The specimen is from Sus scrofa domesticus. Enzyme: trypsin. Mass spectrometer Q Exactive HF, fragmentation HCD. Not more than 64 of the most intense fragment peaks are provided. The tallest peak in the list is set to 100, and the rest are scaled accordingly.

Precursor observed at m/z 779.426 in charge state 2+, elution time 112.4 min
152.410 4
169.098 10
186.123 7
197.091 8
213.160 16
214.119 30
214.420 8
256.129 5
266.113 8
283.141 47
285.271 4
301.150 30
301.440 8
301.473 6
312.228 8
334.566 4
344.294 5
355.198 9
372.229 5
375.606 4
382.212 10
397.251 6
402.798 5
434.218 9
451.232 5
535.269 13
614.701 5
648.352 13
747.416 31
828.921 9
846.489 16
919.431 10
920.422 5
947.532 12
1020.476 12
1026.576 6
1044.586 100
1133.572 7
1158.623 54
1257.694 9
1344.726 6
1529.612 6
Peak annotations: 434.218 (y4) | 535.269 (y5 +T) | 648.352 (y6 +L) | 747.416 (y7 +V) | 846.489 (y8 +V) | 947.532 (y9 +T) | 1044.586 (y10 +P) | 1158.623 (y11 +N) | 1257.694 (y12 +V) | 1344.726 (y13 +S) | 214.119 (b2 +VN) | 301.150 (b3 +S) | 1026.576 (y10-18) | 197.091 (b2-17) | 283.141 (b3-18) | 382.212 (b4-18) | 186.123 (a2) | 213.160 (int. VL) | 312.228 (int. VVL)
ID: VNSVNPTVVLTAMGR
Reliability: 0.99
Modifications: none
Elemental formula: C66H116N20O21S
Calculated mass: 1556.8345 Da
Explained intensity: 74%
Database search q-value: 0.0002
Measured neutral mass: 1556.837 Da